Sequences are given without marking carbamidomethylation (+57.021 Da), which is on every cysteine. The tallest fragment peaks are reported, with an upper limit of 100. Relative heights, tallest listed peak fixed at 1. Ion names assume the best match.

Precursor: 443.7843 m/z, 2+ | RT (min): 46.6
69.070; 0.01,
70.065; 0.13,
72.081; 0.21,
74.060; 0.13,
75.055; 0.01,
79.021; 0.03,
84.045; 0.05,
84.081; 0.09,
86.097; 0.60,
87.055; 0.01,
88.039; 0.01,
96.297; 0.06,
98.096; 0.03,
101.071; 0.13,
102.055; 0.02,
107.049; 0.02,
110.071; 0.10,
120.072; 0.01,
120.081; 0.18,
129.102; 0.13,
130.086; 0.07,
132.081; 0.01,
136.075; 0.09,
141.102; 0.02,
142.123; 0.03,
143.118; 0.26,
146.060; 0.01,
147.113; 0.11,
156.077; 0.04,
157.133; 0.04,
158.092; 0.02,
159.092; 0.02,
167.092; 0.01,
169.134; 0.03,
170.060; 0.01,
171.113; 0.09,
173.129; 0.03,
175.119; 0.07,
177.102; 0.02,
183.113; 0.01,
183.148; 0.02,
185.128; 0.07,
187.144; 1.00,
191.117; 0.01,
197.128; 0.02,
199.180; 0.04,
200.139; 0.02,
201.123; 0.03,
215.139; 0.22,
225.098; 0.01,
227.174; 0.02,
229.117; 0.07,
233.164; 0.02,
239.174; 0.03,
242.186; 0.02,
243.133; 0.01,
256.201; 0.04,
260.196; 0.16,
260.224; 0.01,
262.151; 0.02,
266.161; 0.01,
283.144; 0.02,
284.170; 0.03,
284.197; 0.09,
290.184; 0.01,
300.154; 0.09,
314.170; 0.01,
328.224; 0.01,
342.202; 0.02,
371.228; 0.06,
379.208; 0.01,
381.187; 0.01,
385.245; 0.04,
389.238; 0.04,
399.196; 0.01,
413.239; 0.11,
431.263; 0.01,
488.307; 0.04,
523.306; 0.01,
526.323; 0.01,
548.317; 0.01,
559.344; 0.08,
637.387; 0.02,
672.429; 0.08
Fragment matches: y_1 +K (147.113) | y_2 +I (260.196) | y_3 +E (389.238) | y_4 +V (488.307) | y_5 +A (559.344) | y_6 +L (672.429) | b_2 +TL (215.139) | b_3 +L (328.224) | y_1-H2O (129.102) | y_1-NH3 (130.086) | y_2-H2O (242.186) | y_3-H2O (371.228) | b_2-H2O (197.128) | a_1 (74.060) | a_2 (187.144) | int AV-CO (143.118) | int LA-CO (157.133) | int AV (171.113) | int LA (185.128) | int LL-CO (199.180) | int VE-CO (201.123) | int LL (227.174) | int VE (229.117) | int EI (243.133) | int LAV (284.197) | int AVE (300.154) | int VEI (342.202) | int LAVE (413.239) | imm. V (72.081) | imm. E-H2O (84.045) | imm. K-NH3 (84.081) | imm. L/I (86.097) | imm. E (102.055)
First choice: TLLAVEIK (99%)
Chemical formula: C41H75N9O12 | Calculated monoisotopic mass: 885.5535 Da | Matched intensity: 72% | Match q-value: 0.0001 | Organism: Escherichia coli | Measured neutral mass: 885.554 Da | Residues the ladder does not order: T1-L2

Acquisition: Sample source (organism): Escherichia coli. Peptides were produced with trypsin as the protease. Acquisition: HCD on Q Exactive.